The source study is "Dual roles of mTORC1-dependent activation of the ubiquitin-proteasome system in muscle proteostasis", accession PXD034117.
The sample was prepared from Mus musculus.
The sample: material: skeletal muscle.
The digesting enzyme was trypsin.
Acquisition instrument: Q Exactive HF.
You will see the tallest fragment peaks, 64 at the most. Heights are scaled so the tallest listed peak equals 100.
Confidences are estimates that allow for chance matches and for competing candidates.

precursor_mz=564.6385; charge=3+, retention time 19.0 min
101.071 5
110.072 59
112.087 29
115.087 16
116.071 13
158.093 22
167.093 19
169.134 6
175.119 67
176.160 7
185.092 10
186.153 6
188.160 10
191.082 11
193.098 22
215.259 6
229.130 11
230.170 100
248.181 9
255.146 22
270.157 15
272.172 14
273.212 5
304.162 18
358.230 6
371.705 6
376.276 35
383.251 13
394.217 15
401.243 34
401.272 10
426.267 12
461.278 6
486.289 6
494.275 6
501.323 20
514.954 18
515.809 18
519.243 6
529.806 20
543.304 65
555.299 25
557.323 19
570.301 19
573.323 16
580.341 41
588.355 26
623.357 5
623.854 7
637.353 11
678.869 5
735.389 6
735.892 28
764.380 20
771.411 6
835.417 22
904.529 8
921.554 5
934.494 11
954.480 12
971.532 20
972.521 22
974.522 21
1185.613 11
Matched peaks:
175.119 y1
272.172 y2
921.554 b8
461.278 b8^2+
529.806 b9^2+
573.323 b10^2+
637.353 b11^2+
158.093 y1-17
255.146 y2-17
570.301 y5-64
764.380 y7-64
835.417 y8-64
1185.613 y12-64
426.267 b2-17
580.341 b4-17
904.529 b8-17
543.304 precursor-64^3+
101.071 imm. Q
110.072 imm. H
112.087 imm. R-17
230.170 cleaved tag
Sequences that fit: {"[+229.1629]-GRPGPVAGHSQM[+15.9949]PR": "90%"}
Elemental formula: C68[13C]4H119N24[15N]O20S
Calculated mass: 1690.8888 Da
Precursor error: +2.8 ppm
Taxon: Mus musculus
Observed mass: 1690.894 Da
Order not fixed by the main ion series: G1-G8